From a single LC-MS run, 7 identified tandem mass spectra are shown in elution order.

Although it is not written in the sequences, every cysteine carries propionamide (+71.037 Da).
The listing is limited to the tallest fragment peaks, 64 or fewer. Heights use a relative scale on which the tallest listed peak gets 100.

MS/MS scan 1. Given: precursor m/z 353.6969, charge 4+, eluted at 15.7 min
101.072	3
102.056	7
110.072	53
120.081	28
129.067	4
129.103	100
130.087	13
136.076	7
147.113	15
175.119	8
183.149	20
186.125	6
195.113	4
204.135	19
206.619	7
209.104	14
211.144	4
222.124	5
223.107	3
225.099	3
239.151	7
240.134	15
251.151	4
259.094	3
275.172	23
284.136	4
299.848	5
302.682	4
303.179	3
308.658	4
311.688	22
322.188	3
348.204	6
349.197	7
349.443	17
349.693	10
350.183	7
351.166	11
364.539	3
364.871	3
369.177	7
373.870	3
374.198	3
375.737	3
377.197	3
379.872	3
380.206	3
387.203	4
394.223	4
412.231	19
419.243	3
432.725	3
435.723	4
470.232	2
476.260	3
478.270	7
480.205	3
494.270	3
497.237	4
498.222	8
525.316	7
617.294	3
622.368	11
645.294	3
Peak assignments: y1 +K = 147.11 | y2 +G = 204.14 | y3 +A = 275.17 | y4 +H = 412.23 | y4^2+ = 206.62 | y5 +I = 525.32 | y6 +P = 622.37 | y6^2+ = 311.69 | y7^2+ +K = 375.74 | y8^3+ +F = 299.85 | b9^3+ = 379.87 | y1-H2O = 129.10 | y1-NH3 = 130.09 | y2-H2O = 186.13 | y4-H2O = 394.22 | b2-H2O = 239.15 | b2-NH3 = 240.13 | b3-NH3 = 369.18 | b4-H2O = 497.24 | b4-NH3 = 498.22 | b5-NH3 = 645.29 | b7-NH3^2+ = 435.72 | a1 = 101.07 | p-H2O^4+ = 349.20 | p-NH3^4+ = 349.44 | internal AG = 129.07 | internal PI-CO = 183.15 | internal HA = 209.10 | internal PI = 211.14 | internal IH = 251.15 | internal EE = 259.09 | internal IHA = 322.19 | internal PIH = 348.20 | internal PIHA = 419.24 | internal PIHAG = 476.26 | immonium E = 102.06 | immonium H = 110.07 | immonium F = 120.08 | p-NH3^4+ 13C = 349.69 | b9^3+ 13C = 380.21
Candidate sequences: {"QKEEFKPIHAGK": "firm, 99%"}
Modified residues: none

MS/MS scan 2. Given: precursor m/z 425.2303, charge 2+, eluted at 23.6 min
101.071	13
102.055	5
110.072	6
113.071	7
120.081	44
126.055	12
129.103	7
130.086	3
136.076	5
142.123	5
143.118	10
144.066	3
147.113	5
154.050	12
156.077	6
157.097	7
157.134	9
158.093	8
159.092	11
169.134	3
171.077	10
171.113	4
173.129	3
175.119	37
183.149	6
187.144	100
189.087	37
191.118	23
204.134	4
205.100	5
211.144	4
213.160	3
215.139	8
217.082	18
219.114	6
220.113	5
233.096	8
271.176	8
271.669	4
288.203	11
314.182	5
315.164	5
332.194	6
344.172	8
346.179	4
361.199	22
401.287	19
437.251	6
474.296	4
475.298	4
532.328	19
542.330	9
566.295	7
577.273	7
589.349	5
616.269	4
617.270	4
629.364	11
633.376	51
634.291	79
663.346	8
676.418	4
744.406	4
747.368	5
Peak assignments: y1 +R = 175.12 | y2 +L = 288.20 | y3 +I = 401.29 | y4 +M = 532.33 | y5 +T = 633.38 | b2 +SE = 217.08 | y1-NH3 = 158.09 | y2-NH3 = 271.18 | y6-H2O = 744.41 | a2 = 189.09 | internal TMI = 346.18 | immonium E = 102.06
Candidate sequences: {"SETMILR": "firm, 99%"}
Modified residues: none

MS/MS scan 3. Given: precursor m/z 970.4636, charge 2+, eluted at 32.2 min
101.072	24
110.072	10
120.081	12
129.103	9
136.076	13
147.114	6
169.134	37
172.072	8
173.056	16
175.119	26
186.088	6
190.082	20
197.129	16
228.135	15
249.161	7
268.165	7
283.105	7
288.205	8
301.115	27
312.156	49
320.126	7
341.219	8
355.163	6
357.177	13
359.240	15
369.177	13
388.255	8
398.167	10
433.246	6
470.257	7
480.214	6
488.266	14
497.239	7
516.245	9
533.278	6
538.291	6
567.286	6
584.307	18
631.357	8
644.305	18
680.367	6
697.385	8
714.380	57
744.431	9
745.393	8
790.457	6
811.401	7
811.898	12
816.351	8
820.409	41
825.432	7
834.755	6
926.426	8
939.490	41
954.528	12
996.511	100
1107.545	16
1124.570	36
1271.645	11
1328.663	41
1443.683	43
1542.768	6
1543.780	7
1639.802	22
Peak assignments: y1 +R = 175.12 | y2 +I = 288.21 | y3 +A = 359.24 | y6 +PEE = 714.38 | y8 +PQ = 939.49 | y9 +G = 996.51 | y10 +Q = 1124.57 | y11 +F = 1271.65 | y12 +G = 1328.66 | y13 +D = 1443.68 | y14 +V = 1542.77 | y15 +P = 1639.80 | y15^2+ = 820.41 | b2 +DG = 173.06 | b3 +Q = 301.12 | b4 +P = 398.17 | b5 +V = 497.24 | b8 +DGF = 816.35 | y10-NH3 = 1107.55 | y15-H2O^2+ = 811.40 | y15-NH3^2+ = 811.90 | b3-H2O = 283.11 | b5-NH3 = 480.21 | internal PV-CO = 169.13 | internal GQ = 186.09 | internal PV = 197.13 | internal PVD = 312.16 | internal DGF = 320.13 | internal QPE = 355.16 | internal PVDG = 369.18 | internal PVDGF = 516.25 | internal PVDGFQ = 644.31 | immonium Q = 101.07 | immonium F = 120.08 | y14 13C = 1543.78
Candidate sequences: {"DGQPVDGFQGPQPEEAIR": "firm, 99%"}
Modified residues: none

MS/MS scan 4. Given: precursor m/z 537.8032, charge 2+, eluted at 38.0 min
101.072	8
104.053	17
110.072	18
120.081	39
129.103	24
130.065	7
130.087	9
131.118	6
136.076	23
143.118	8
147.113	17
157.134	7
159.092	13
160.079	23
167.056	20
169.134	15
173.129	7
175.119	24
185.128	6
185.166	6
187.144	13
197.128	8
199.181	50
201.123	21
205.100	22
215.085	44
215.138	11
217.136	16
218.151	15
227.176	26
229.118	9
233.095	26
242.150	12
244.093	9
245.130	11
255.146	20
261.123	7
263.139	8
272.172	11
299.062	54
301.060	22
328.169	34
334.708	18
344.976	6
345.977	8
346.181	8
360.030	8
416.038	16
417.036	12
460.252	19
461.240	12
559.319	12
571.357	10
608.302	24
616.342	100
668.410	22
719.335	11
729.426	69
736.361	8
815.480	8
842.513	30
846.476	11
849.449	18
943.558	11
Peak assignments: y1 +R = 175.12 | y2 +P = 272.17 | y4 +ST = 460.25 | y5 +V = 559.32 | y6 +G = 616.34 | y7 +L = 729.43 | y8 +I = 842.51 | y9 +T = 943.56 | b2 +MT = 233.10 | b3 +I = 346.18 | y2-NH3 = 255.15 | b2-H2O = 215.09 | b3-H2O = 328.17 | a2 = 205.10 | immonium M = 104.05
Candidate sequences: {"MTILGVSTPR": "firm, 99%"}
Modified residues: none

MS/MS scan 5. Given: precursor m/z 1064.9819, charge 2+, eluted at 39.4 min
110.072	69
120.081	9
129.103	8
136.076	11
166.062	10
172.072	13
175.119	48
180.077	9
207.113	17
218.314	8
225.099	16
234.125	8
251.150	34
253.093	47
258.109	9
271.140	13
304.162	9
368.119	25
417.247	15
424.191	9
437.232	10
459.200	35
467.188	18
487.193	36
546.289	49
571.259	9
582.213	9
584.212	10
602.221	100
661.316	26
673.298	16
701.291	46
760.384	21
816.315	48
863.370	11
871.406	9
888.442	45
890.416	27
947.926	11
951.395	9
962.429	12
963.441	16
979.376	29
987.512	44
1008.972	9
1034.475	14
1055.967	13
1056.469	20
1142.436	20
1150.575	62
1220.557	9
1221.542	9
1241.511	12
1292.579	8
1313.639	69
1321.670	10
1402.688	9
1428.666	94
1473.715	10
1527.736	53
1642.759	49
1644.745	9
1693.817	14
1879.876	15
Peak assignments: y1 +R = 175.12 | y2 +E = 304.16 | y3 +I = 417.25 | y4 +E = 546.29 | y5 +D = 661.32 | y6 +V = 760.38 | y7 +Q = 888.44 | y8 +V = 987.51 | y9 +Y = 1150.58 | y10 +Y = 1313.64 | y11 +D = 1428.67 | y12 +V = 1527.74 | y13 +D = 1642.76 | y14^2+ +H = 890.42 | y15^2+ +D = 947.93 | b4 = 487.19 | b5 +D = 602.22 | b6 +V = 701.29 | b7 +D = 816.32 | b8 +Y = 979.38 | b9 +Y = 1142.44 | b10 +V = 1241.51 | b5-H2O = 584.21 | a2 = 207.11 | a4 = 459.20 | a6 = 673.30 | p-H2O^2+ = 1055.97 | p-NH3^2+ = 1056.47 | internal DH-CO = 225.10 | internal DH = 253.09 | internal DHD = 368.12 | internal DHDV = 467.19 | immonium H = 110.07 | immonium F = 120.08 | immonium Y = 136.08
Candidate sequences: {"SFDHDVDYYVQVDEIER": "firm, 99%"}
Modified residues: none

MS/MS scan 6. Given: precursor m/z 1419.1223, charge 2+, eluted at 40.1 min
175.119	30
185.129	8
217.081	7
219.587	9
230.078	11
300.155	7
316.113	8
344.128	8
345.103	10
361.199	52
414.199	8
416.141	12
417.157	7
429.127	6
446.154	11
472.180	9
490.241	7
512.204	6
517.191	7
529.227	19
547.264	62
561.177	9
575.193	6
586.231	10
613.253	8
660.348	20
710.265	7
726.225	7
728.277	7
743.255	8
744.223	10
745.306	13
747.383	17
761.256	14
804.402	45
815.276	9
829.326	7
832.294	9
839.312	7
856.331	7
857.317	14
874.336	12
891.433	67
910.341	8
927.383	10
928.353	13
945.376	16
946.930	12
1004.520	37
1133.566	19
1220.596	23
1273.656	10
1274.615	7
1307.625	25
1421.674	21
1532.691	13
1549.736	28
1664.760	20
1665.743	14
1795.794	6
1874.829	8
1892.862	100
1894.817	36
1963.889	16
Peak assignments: y1 +R = 175.12 | y2 +W = 361.20 | y3 +E = 490.24 | y4 +G = 547.26 | y5 +I = 660.35 | y6 +S = 747.38 | y7 +G = 804.40 | y8 +S = 891.43 | y9 +L = 1004.52 | y10 +E = 1133.57 | y11 +S = 1220.60 | y12 +S = 1307.63 | y13 +N = 1421.67 | y14 +Q = 1549.74 | y15 +D = 1664.76 | y16 +M = 1795.79 | y17 +P = 1892.86 | y17^2+ = 946.93 | y18 +A = 1963.89 | b2 +LA = 185.13 | b3 +D = 300.16 | b4 +N = 414.20 | b5 +D = 529.23 | b7 +TD = 745.31 | b8 +E = 874.34 | b9 +A = 945.38 | y14-NH3 = 1532.69 | y17-H2O = 1874.83 | b5-NH3 = 512.20 | b6-NH3 = 613.25 | b7-NH3 = 728.28 | b8-H2O = 856.33 | b8-NH3 = 857.32 | b9-NH3 = 928.35 | internal DT = 217.08 | internal DN = 230.08 | internal DEA = 316.11 | internal PMD = 344.13 | internal DND = 345.10 | internal ADND = 416.14 | internal DNDT = 446.15 | internal PMDQN = 586.23
Candidate sequences: {"LADNDTDEAPMDQNSSELSGSIGEWR": "firm, 99%"}
Modified residues: none

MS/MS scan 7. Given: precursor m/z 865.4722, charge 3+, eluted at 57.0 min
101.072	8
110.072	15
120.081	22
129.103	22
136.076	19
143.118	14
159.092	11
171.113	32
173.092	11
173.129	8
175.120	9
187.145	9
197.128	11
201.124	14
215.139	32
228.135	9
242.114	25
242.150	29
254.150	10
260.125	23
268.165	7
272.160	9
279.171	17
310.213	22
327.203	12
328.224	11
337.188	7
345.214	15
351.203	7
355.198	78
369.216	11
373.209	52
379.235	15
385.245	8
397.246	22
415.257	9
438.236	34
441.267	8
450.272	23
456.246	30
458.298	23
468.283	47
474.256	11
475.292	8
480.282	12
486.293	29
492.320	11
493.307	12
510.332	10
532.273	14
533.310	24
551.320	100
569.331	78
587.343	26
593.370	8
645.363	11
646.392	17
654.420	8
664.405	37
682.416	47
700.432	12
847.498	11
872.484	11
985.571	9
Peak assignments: y5 = 532.27 | y6 +I = 645.36 | y8 +NL = 872.48 | y9 +L = 985.57 | b2 +VA = 171.11 | b3 +A = 242.15 | y1-H2O = 129.10 | a2 = 143.12 | immonium Q = 101.07 | immonium H = 110.07 | immonium Y = 136.08
Candidate sequences: {"VAALYDSLHPAMLQVLNLIAEQGK": "good, 90%"}
Modified residues: none

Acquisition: For digestion, trypsin was used. Measured on Q Exactive.